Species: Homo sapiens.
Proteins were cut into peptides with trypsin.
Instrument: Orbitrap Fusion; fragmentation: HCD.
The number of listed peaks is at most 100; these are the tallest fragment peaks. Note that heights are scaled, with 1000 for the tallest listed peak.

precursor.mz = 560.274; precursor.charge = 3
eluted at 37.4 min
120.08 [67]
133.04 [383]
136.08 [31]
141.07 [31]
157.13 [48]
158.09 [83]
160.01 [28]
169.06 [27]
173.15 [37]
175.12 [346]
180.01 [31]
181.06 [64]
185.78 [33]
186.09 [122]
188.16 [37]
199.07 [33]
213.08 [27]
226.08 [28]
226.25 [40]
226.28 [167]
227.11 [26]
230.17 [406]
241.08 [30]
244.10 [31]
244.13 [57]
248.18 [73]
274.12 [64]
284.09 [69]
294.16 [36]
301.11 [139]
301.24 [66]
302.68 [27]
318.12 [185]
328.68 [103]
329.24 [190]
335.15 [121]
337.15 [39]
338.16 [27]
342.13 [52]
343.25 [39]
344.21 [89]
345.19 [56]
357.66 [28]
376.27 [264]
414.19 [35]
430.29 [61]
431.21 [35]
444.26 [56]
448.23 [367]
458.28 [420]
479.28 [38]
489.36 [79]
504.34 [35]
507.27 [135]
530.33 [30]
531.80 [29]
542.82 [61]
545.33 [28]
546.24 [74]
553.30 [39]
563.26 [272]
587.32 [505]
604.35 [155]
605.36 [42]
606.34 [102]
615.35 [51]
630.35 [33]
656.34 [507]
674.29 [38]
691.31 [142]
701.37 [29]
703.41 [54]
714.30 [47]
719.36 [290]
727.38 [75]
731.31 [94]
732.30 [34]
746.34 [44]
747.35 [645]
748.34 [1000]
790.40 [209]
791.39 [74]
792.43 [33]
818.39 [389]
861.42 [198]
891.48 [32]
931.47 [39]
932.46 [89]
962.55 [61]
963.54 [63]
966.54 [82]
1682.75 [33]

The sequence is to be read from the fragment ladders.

The precursor m/z of 560.274 at charge 3+ translates to a neutral mass of 1677.800 Da.

y series, read from the C-terminus, starting from water plus a proton (19.018):
y1 175.12: +156.10 = R
y2 335.15: +160.03 = C(+57.02)
y3 448.23: +113.08 = L/I
y4 563.26: +115.03 = D
y5 691.31: +128.05 = Q
y6 748.34: +57.03 = G
y7 861.42: +113.08 = L/I
y8 932.46: +71.04 = A
Subtract the last y ion from the whole peptide (MH+): 746.35 = an unread stretch

b ions, from the N-terminus, starting at a proton (1.007):
b1 329.24: +328.23 = V with the terminal +229.16
b2 458.28: +129.04 = E
b3 587.32: +129.04 = E
b4 747.35: +160.03 = C(+57.02)
b5 818.39: +71.04 = A
b6 931.47: +113.08 = L/I

Record: peptide [+229.1629]-VEEC[+57.0215]ALGQDLC[+57.0215]R, matched; mass 1677.802 Da, calculated. Note that the steps do not separate L from I.

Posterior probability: 99%
Peaks accounted for: 133.04 = immonium C(cam), 158.09 = y1-NH3, 175.12 = y1, 186.09 = internal-GQ, 230.17 = tag ion, 274.12 = internal-LC[+57.0215], 301.11 = internal-GQD, 301.24 = a1, 318.12 = y2-NH3, 329.24 = b1, 335.15 = y2, 337.15 = y5-H2O++, 430.29 = a2, 431.21 = y7++, 448.23 = y3, 458.28 = b2, 546.24 = y4-NH3, 563.26 = y4, 587.32 = b3, 674.29 = y5-NH3, 691.31 = y5, 719.36 = a4, 731.31 = y6-NH3, 747.35 = b4, 748.34 = y6, 818.39 = b5, 861.42 = y7, 931.47 = b6, 932.46 = y8